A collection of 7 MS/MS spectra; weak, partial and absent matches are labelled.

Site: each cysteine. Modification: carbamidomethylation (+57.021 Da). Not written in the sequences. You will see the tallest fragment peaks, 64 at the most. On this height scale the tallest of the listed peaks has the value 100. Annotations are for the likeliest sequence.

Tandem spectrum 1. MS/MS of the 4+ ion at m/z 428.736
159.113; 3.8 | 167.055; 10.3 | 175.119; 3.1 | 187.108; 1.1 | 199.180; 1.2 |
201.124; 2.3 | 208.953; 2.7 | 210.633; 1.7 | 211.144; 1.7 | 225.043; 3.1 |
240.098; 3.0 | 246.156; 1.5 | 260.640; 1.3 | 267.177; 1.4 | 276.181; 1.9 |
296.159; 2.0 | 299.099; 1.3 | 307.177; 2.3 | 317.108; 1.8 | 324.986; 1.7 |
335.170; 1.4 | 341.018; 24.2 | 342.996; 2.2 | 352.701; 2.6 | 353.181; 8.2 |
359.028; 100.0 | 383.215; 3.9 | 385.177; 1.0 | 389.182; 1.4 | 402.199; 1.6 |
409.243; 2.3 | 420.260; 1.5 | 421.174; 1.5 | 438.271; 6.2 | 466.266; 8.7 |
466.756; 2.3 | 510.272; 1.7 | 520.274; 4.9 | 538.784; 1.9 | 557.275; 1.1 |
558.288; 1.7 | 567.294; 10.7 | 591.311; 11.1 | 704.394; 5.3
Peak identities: none
Assignment: none found
Observed mass: 1710.915 Da

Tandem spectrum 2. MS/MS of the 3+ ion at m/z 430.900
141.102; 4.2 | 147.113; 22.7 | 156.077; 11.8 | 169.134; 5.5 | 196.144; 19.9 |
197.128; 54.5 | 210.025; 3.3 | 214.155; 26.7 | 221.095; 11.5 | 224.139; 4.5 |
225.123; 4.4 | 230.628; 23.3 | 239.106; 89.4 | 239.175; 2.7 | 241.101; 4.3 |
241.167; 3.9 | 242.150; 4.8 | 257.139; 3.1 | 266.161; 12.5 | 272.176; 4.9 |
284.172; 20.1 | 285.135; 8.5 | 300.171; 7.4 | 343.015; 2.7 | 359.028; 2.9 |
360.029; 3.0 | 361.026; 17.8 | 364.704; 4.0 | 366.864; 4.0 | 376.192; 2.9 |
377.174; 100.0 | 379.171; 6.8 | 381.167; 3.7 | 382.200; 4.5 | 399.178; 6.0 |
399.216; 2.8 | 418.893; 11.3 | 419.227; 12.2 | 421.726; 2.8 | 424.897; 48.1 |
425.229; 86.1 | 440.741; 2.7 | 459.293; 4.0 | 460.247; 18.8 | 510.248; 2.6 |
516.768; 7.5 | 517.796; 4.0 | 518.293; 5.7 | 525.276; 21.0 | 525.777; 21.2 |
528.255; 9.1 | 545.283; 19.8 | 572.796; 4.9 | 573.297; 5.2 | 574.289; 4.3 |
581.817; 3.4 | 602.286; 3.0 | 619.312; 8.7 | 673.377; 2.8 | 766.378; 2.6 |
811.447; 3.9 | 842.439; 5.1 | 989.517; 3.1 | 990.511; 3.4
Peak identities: none
Assignment: unknown
Observed mass: 1289.678 Da

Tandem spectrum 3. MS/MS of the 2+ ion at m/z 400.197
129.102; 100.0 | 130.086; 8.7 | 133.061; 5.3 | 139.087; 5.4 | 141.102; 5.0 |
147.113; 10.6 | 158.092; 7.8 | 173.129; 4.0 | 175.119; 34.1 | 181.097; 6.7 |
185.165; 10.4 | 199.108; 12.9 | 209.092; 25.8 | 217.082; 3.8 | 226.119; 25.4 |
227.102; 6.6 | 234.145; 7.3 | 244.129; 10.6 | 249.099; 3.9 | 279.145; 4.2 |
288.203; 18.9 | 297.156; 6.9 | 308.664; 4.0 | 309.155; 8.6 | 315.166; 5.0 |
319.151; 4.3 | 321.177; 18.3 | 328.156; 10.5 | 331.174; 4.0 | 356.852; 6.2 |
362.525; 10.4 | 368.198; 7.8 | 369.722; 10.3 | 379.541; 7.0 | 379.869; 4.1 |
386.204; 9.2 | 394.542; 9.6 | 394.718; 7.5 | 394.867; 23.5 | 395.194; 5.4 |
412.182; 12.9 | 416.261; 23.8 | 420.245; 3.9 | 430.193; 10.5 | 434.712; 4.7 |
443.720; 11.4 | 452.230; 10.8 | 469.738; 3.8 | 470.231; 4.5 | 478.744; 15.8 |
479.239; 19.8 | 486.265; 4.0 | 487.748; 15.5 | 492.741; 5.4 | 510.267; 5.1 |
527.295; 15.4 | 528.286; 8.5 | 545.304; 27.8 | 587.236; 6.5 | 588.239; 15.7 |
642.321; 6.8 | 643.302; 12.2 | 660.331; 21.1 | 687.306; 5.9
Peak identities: none
Assignment: unidentified
Observed mass: 798.379 Da

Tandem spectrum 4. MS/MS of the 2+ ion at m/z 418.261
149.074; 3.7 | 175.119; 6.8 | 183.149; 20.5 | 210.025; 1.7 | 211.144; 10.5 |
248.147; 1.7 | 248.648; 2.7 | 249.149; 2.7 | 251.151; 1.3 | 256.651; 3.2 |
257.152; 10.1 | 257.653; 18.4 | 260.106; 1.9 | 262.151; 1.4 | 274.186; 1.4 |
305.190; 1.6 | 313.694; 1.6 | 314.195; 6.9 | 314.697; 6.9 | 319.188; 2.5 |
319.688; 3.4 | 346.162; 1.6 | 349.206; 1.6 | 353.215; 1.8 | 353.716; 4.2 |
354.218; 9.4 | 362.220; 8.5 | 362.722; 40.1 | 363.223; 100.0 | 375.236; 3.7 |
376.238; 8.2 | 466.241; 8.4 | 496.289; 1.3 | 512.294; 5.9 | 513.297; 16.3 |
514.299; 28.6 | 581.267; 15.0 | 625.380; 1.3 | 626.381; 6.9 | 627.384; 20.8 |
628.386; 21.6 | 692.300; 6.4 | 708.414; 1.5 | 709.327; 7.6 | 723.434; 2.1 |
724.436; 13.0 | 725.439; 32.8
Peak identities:
a2	183.149
b2	211.144
y1	175.119
y4	512.294
y3	375.236
y4^2	256.651
y2	274.186
y5	625.380
Assignment: IPLHTVR (70%); or none of these (30%)
Observed mass: 834.507 Da

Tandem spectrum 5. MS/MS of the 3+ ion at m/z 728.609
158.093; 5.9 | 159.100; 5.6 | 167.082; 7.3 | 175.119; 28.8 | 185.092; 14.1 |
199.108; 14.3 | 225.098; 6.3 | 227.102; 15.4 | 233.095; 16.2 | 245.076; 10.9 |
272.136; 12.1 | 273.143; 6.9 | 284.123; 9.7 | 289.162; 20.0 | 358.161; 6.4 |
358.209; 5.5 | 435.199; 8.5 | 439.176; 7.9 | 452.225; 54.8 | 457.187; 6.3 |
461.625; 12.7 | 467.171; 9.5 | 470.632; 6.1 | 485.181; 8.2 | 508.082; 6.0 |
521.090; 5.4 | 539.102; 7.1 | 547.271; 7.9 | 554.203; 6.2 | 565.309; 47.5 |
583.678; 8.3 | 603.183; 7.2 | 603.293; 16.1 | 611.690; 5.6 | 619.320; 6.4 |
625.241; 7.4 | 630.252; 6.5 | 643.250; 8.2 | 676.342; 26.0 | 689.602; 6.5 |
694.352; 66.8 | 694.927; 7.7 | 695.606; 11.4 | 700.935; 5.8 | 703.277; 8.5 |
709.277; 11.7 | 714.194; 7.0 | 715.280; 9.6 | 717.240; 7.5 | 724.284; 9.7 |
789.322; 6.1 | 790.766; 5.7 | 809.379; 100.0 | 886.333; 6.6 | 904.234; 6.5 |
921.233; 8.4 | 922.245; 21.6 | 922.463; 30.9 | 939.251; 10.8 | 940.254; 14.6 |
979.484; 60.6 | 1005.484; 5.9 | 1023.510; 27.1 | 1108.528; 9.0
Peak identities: none
Assignment: unidentified
Observed mass: 2182.805 Da

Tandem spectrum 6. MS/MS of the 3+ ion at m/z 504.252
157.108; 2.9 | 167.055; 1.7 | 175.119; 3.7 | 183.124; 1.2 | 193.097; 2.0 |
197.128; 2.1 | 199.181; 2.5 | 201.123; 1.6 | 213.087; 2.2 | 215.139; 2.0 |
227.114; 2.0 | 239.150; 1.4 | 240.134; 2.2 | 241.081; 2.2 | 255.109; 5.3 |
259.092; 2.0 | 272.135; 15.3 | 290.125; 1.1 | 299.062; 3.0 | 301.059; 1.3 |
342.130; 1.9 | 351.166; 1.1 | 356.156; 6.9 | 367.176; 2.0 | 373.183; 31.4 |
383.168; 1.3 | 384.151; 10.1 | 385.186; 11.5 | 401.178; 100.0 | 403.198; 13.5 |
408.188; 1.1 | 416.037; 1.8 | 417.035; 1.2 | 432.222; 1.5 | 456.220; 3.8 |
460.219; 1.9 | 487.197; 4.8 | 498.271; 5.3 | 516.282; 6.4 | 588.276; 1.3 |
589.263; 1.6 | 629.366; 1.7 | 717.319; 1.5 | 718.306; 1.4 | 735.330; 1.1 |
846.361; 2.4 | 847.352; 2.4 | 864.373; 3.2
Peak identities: none
Assignment: no peptide assigned
Observed mass: 1509.734 Da

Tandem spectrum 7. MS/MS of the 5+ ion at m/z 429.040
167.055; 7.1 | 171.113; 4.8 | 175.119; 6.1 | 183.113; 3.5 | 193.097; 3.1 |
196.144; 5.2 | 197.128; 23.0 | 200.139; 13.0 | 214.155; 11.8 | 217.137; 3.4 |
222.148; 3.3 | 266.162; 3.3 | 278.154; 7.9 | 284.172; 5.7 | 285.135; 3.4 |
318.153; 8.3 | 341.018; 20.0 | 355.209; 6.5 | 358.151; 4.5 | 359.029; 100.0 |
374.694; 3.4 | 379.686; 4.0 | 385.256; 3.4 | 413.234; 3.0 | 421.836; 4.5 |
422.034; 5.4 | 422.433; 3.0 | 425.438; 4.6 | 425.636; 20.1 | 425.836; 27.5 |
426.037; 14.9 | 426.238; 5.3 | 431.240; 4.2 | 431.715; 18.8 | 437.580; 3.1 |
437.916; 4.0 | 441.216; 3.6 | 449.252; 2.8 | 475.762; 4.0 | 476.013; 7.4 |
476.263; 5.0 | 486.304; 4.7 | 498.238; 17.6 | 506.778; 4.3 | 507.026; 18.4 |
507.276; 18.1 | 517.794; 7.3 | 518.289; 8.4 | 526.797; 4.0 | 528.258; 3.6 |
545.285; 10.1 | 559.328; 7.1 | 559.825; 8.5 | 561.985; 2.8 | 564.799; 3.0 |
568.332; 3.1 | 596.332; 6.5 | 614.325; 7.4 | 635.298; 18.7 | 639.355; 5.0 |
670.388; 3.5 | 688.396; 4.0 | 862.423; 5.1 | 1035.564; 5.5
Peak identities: none
Assignment: unassigned
Observed mass: 2140.164 Da

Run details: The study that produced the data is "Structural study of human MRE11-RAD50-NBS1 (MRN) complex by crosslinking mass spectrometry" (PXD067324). Derived from Homo sapiens. Crosslinking mass spectrometry of purified recombinant human MRE11-RAD50-NBS1 (MRN) complex bound to DNA in the presence of ATM, to support cryo-EM structural models of DNA end sensing. One crosslinked gel sample was injected twice with two stepped collision energy settings. Digestion: trypsin. MS used: Orbitrap Exploris 480. Peaks come from MaxQuant's processed lists, in which most multiply charged fragments are given as 1+.